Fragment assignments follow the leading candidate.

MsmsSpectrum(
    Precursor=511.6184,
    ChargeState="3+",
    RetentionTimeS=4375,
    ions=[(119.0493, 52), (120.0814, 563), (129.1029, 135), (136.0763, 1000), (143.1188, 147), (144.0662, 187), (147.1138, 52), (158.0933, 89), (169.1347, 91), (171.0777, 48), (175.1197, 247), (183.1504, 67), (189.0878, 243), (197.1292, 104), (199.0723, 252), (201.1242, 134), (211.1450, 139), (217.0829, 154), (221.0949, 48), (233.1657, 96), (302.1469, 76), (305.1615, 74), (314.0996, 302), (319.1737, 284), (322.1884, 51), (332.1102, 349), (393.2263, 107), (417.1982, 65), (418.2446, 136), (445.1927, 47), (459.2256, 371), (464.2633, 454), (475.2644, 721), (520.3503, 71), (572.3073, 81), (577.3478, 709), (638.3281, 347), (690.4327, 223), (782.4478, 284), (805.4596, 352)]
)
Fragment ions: 136.0763 (immonium Y) | 475.2644 (y5) | 120.0814 (immonium F) | 459.2256 (PVFD internal) | 638.3281 (y6) | 782.4478 (b7) | 319.1737 (y3) | 175.1197 (y1) | 211.1450 (b2) | 418.2446 (y4) | 197.1292 (PV internal) | 169.1347 (PV-CO internal) | 158.0933 (y1-NH3) | 572.3073 (PVFDI internal) | 302.1469 (y3-NH3) | 520.3503 (b5) | 183.1504 (a2) | 221.0949 (YG internal)
Top candidate: IPIPVFDIYGVGSR
Estimated probability: 99%
Runners-up: -
Mods: none; Chemical formula: C73H113N17O19; Share of listed intensity explained: 53%; Bond coverage: 8 of 13; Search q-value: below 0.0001; Neutral mass: 1531.833 Da; Order taken from the database: I1-P2, I3-V5, F6-D7, G12-S13

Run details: The enzyme used for digestion was trypsin. The fragments were produced by HCD.